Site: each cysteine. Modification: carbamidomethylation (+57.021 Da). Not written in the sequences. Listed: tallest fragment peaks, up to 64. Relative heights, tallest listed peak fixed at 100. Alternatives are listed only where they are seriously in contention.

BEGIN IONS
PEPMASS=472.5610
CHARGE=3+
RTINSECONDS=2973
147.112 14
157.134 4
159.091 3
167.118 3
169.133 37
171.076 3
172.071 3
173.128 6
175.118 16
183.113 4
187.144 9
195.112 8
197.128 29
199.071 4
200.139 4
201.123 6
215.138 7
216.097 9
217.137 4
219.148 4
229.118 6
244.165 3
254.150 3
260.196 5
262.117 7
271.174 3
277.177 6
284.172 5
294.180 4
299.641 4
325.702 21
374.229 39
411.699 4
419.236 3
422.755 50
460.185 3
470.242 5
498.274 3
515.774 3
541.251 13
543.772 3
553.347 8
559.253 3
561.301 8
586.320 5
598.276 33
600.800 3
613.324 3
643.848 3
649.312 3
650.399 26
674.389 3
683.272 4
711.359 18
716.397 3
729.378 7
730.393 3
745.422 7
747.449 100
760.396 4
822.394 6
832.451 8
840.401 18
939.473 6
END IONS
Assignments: {"y1": 147.112, "b2-NH3": 199.071, "b2": 216.097, "internal GGF": 262.117, "y2": 284.172, "y5^2+": 299.641, "y7-H2O^2+": 411.699, "b5-NH3": 460.185, "y8^2+": 470.242, "y4": 541.251, "y9^2+": 543.772, "b6-NH3": 559.253, "y5": 598.276, "y11^2+": 600.800, "y6": 711.359, "y7-H2O": 822.394, "y7": 840.401, "y8": 939.473}
Rank 1: TNGGFVELGPCHK (confidence 99%)
Elemental formula: C61H94N18O19S
Calculated monoisotopic mass: 1414.6663 Da
Intensity explained: 24%
Bond coverage: 9 of 12
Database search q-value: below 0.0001
Residues whose order the peaks leave open: T1-N2, P10-C11
Probable second peptide in the scan: VPPPPPIAR, charge 2, m/z 472.29; its peaks: y1 175.118, b2 197.128, b3 294.180, y5 553.347, y6 650.399, y7 747.449

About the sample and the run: Organism of origin: Cricetulus griseus. Recorded for this sample: strain: CHO-K1 (monoclonal antibody producing); material: cells; medium: SFM-II; treatment: temperature shift to 31 °C. For digestion, trypsin was used. Acquired on Orbitrap Eclipse with HCD.